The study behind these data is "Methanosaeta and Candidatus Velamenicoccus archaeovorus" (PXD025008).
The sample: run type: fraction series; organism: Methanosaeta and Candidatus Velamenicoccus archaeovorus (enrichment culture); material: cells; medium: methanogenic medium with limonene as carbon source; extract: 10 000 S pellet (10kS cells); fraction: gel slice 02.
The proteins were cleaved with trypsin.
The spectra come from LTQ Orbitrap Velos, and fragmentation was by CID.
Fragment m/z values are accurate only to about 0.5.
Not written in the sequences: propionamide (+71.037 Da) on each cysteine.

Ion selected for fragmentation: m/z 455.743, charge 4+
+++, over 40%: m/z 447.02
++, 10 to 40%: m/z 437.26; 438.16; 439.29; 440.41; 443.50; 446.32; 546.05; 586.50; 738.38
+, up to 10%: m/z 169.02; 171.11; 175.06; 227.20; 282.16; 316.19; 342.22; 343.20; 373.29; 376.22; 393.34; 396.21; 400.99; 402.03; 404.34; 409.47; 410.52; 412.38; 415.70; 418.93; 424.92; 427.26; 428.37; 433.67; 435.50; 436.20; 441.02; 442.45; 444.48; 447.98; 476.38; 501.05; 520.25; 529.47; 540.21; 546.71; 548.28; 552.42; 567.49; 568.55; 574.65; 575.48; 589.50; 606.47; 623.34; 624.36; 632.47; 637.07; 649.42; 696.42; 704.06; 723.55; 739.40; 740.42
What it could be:
  KRTDALDSLGNTTAATGK [99%]
Formula: C74H130N24O29; Calculated mass: 1818.9436 Da; Share of listed intensity explained: 26%; Bond coverage: 3 of 17; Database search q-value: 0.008; Measured neutral mass: 1818.943 Da; Residues whose order the peaks leave open: K1-N11, A14-K18
Annotated peaks: y5 447.02, y6 +T 548.28, b11^2+ 586.50, y5 13C 447.98